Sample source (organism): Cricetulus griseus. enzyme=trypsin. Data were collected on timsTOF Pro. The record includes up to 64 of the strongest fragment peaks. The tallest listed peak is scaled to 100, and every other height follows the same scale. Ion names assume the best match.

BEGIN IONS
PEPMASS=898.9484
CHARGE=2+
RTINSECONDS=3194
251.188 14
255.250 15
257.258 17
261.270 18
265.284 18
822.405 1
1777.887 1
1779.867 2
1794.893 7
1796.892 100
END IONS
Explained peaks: [(822.405, "b5"), (1796.892, "prec")]
Candidates:
* [+304.2071]-C[+57.0215]AQSAYC[+57.0215]NSK[+304.2071]: possible, 60%
* another sequence or form: possible, 40%
Observed mass: 1795.882 Da